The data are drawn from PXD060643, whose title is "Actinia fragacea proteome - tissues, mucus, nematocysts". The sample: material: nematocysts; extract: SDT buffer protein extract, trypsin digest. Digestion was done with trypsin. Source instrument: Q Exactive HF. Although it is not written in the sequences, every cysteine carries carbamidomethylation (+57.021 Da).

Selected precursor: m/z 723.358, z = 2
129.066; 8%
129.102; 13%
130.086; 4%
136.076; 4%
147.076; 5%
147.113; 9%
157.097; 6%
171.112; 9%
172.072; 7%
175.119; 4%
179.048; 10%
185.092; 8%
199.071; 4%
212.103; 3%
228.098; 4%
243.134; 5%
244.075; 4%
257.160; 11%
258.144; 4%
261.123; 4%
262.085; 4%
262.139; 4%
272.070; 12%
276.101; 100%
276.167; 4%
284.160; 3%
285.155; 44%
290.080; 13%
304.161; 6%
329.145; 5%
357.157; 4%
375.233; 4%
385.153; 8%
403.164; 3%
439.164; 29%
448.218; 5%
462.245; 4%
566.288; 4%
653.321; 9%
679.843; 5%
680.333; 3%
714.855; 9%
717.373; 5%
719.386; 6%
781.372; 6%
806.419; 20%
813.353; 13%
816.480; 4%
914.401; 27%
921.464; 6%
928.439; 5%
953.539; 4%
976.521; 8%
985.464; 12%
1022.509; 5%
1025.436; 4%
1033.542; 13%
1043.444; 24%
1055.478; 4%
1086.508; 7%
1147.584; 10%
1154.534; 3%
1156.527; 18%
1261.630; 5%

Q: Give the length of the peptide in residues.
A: Residues: 14.

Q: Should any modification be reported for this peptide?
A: No modification to report.

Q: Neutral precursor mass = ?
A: The calculation (m/z − 1.00728) × 2 returns 1444.701 Da.

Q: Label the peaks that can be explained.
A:
- y(1)+ +R, 175.12
- y(2)+ +T, 276.17
- y(3)+ +V, 375.23
- y(6)+ +CAI, 719.39
- y(7)+ +S, 806.42
- y(9)+ +GI, 976.52
- y(10)+ +G, 1033.54
- y(11)+ +N, 1147.58
- y(12)+ +N, 1261.63
- y(13)++ +P, 679.84
- b(2)+ +SP, 185.09
- a(2)+, 157.10
- p-NH3++, 714.86

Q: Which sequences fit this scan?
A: SPNNGGISCAIVTR
ID confidence: 0.90

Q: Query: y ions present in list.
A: y1, y2, y3, y6, y7, y9, y10, y11, y12 and y13.

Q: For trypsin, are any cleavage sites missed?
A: Zero missed sites.

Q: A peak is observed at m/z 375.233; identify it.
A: m/z 375.233 is identified as y(3)+, representing the last 3 residues (VTR), charge 1+.

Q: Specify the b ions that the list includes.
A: b2.